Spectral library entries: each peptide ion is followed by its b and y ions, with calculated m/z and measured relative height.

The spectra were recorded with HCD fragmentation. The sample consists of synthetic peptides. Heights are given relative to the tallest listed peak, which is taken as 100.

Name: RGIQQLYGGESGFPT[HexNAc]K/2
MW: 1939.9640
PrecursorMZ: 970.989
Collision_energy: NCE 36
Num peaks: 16
147.113 37 y1
455.272 8 b4
458.754 2 b8^2
487.264 4 b9^2
551.786 7 b10^2
583.331 12 b5
595.302 3 b11^2
623.812 1 b12^2
696.415 23 b6
859.478 32 b7
916.500 11 b8
973.521 10 b9
1102.564 33 b10
1189.596 11 b11
1246.617 65 b12
1393.686 100 b13

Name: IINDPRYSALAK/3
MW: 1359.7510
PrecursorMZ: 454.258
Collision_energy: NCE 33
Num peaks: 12
147.113 20 y1
218.150 17 y2
227.175 9 b2
331.234 2 y3
341.218 2 b3
453.264 100 y8^2
456.245 2 b4
567.799 10 y10^2
624.341 10 y11^2
652.366 2 y6
905.520 5 y8
1030.532 3 b9

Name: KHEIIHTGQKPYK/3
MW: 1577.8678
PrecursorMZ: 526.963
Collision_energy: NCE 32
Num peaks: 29
147.113 17 y1
266.161 11 b2
310.176 9 y2
379.719 26 b6^2
395.204 4 b3
407.229 43 y3
411.229 13 y7^2
430.243 6 b7^2
479.759 20 y8^2
508.288 6 b4
522.783 10 b9^2
535.324 8 y4
536.301 9 y9^2
586.830 4 b10^2
592.843 8 y10^2
621.372 9 b5
635.357 2 b11^2
657.364 43 y11^2
663.382 3 y5
716.888 41 b12^2
720.404 29 y6
725.894 100 y12^2
758.431 5 b6
821.452 42 y7
958.510 16 y8
1044.558 9 b9
1071.595 7 y9
1184.679 7 y10
1313.721 2 y11

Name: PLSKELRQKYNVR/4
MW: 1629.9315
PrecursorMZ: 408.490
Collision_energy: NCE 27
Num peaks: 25
175.119 8 y1
211.144 9 b2
274.187 8 y2
276.150 4 y4^2
298.176 2 b3
359.549 71 y8^3
360.889 3 b9^3
388.230 24 y3
402.563 5 y9^3
415.243 4 b10^3
426.271 3 b4
445.261 35 y10^3
453.258 1 b11^3
474.272 100 y11^3
482.278 3 y7^2
486.281 2 b12^3
511.967 72 y12^3
538.820 19 y8^2
540.830 9 b9^2
551.294 9 y4
555.314 9 b5
603.341 54 y9^2
667.389 22 y10^2
668.398 5 b6
710.905 17 y11^2

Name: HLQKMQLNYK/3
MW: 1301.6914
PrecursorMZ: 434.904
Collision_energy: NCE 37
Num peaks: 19
147.113 47 y1
251.150 100 b2
254.156 1 b4^2
310.176 48 y2
319.676 8 b5^2
379.209 31 b3
383.705 3 b6^2
424.219 31 y3
440.247 3 b7^2
462.752 2 y7^2
497.269 3 b8^2
507.304 10 b4
537.303 24 y4
638.344 3 b5
665.362 15 y5
766.403 3 b6
796.402 13 y6
879.487 2 b7
924.497 4 y7